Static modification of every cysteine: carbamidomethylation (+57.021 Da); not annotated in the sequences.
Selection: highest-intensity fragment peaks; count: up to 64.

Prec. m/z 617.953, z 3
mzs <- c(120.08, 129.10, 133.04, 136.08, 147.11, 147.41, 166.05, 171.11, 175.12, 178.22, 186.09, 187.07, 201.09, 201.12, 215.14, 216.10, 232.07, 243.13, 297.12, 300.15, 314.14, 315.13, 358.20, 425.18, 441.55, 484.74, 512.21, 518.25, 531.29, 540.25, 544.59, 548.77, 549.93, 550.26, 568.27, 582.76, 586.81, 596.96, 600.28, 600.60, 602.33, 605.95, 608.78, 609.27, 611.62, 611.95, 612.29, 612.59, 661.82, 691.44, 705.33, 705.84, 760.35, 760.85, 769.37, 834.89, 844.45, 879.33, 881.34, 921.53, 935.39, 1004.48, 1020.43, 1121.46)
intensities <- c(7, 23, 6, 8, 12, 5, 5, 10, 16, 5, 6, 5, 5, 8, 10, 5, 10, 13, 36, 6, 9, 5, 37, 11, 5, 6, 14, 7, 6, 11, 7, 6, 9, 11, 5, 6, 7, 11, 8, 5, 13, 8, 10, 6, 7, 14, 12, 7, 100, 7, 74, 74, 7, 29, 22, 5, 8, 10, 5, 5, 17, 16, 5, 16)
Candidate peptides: {"EGQQSPEQWQKMYGR": 0.99}
Mods: none
Chemical formula: C79H118N24O26S
Explained intensity: 52%
Precursor neutral mass: 1850.837 Da
Fragment ions:
136.08	imm(Y)
175.12	y1
186.09	internal-GQ
187.07	b2
216.10	internal-QS
297.12	b3-H2O
314.14	internal-GQQ
315.13	b3
425.18	b4-H2O
484.74	y7++
512.21	b5-H2O
548.77	y8++
609.27	b6-H2O
611.95	parent-H2O+++
661.82	y10++
705.33	y11++
705.84	y11++ 13C
760.35	y12-H2O++
760.85	y12-NH3++
769.37	y12++

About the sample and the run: Sample conditions: run type: standard. Fragmentation was done with HCD. The sample consists of synthetic peptides.